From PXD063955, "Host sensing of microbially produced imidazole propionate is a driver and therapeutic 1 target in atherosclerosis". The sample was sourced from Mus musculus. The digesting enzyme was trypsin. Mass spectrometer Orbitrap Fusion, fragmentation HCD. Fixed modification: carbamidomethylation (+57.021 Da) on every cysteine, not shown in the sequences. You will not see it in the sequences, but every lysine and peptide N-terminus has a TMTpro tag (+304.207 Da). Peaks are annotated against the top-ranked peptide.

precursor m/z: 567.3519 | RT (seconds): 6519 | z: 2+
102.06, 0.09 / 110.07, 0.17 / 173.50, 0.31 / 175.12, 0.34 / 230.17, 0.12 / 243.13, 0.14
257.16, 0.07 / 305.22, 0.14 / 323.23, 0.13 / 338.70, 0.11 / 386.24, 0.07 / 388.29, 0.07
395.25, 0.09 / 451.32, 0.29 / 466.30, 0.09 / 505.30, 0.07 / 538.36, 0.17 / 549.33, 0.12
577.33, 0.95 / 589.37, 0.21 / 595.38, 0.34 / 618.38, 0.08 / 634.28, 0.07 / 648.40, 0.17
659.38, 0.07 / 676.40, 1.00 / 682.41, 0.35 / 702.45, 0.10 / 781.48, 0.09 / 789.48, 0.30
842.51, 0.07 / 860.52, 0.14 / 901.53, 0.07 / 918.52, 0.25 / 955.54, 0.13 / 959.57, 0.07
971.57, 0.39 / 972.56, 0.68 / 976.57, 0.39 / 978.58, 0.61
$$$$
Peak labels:
  175.12 y1+
  659.38 y6+
  589.37 b3+
  702.45 b4+
  789.48 b5+
  860.52 b6+
  257.16 y2-NH3+
  842.51 b6-H2O+
  305.22 whole tag
Top candidate: GLNISAVR
Match probability: 90%
PTMs: only the fixed ones | Monoisotopic mass: 1132.6889 Da | Explained intensity: 16% | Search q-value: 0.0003 | Source protein: Eukaryotic translation initiation factor 4B (Eif4b, Q8BGD9) | Position in protein: 118-125 | Protein's organism: Mus musculus | Observed mass: 1132.689 Da | Order taken from the database: G1-L2
Likely also present: SGQVLEVSGSK (3+, m/z 567.00): y1+ 451.32, y2+ 538.36, b3+ 577.33, y3+ 595.38, b4+ 676.40, y4+ 682.41, y5+ 781.48, b6+ 918.52